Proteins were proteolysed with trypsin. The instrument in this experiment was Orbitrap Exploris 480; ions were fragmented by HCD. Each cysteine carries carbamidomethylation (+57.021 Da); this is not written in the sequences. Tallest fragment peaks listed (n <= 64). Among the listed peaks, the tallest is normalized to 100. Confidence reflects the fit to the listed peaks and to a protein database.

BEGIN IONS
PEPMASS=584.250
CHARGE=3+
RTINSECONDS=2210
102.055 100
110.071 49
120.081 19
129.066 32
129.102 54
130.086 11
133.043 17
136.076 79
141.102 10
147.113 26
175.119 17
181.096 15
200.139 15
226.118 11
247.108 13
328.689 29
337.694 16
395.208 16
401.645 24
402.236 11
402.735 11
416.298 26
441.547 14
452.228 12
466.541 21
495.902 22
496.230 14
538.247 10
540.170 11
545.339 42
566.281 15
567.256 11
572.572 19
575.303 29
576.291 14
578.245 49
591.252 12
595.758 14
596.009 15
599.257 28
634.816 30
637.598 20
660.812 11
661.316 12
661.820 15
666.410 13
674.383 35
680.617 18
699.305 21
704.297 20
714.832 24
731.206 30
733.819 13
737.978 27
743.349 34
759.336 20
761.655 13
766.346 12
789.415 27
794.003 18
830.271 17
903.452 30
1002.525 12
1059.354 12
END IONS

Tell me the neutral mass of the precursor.
1749.728 Da, the result of (m/z minus 1.00728) times 3.

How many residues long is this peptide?
13 residues in total.

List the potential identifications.
EYCHEENDEELRK (near certain, 99%)

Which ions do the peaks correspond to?
m/z 102.055: a1+
m/z 110.071: Imm-H
m/z 129.102: y1-H2O+
m/z 130.086: y1-NH3+
m/z 133.043: Imm-C(cam)
m/z 136.076: Imm-Y
m/z 147.113: y1+
m/z 200.139: y3-NH3++
m/z 328.689: y5-H2O++
m/z 337.694: y5++
m/z 395.208: y6++
m/z 416.298: y3+
m/z 452.228: y7++
m/z 545.339: y4+
m/z 578.245: prec-H2O+++
m/z 674.383: y5+
m/z 789.415: y6+
m/z 830.271: b6-H2O+
m/z 903.452: y7+
m/z 1059.354: b8-H2O+

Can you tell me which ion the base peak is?
m/z 102.055 = a1+; the first residue (E), charge 1+, minus CO.

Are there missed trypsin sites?
1 missed, following R12.

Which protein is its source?
Polyribonucleotide nucleotidyltransferase (pnp, A0A7K0I4Z4, Parabacteroides distasonis), residues 234 to 246.

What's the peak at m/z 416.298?
The ion y3+ accounts for m/z 416.298: the last 3 residues (LRK), charge 1+.